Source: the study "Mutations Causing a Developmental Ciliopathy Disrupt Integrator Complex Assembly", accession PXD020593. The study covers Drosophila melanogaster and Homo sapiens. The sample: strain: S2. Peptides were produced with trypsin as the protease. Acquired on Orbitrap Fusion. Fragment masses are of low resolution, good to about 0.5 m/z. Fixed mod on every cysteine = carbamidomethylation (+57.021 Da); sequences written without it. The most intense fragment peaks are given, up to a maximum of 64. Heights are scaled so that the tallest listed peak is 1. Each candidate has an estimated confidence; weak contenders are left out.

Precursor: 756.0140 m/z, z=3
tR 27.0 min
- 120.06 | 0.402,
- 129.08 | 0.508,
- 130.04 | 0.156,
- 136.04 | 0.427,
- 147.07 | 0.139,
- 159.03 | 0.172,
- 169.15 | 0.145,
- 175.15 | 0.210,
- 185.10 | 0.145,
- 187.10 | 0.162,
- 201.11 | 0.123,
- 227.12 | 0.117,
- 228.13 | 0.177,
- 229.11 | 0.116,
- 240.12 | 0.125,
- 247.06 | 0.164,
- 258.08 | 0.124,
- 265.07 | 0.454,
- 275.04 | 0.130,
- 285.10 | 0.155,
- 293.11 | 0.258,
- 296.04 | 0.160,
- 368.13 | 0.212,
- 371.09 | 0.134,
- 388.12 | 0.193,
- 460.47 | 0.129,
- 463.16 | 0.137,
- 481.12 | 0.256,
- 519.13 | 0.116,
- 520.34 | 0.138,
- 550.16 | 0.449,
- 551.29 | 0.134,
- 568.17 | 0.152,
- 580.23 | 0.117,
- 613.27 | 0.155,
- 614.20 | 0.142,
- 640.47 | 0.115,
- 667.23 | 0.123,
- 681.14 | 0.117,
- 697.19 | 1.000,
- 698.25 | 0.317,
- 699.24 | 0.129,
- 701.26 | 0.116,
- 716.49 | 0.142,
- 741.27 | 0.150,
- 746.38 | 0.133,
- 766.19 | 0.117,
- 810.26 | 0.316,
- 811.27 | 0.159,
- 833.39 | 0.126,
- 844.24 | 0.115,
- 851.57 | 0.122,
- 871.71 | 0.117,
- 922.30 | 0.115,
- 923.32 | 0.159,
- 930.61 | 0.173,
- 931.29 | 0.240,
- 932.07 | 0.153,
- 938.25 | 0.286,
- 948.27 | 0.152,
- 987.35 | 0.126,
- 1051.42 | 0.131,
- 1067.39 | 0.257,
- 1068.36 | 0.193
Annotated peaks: 175.15 is y1 +R; 463.16 is y3 +CQ; 550.16 is y4 +S; 697.19 is y5 +F; 810.26 is y6 +I; 938.25 is y7 +Q; 1067.39 is y8 +E; 987.35 is y15++; 293.11 is b2 +EY; 923.32 is b7; 285.10 is y2-H2O; 275.04 is b2-H2O; 388.12 is b3-H2O; 265.07 is a2; 120.06 is immonium F; 136.04 is immonium Y; 551.29 is y4 13C; 698.25 is y5 13C; 811.27 is y6 13C; 1068.36 is y8 13C
Best hit: EYINCDKYLEQIFSCQR [high, 99%]
Modifications: only the fixed ones
Molecular formula: C98H148N26O32S2
Theoretical neutral mass: 2265.0194 Da
Precursor mass error: +0.3 ppm
Bond coverage: 9 of 16
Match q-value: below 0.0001
Source protein: Brahma-associated protein of 60 kDa (Bap60, Q9VYG2)
Species: Drosophila melanogaster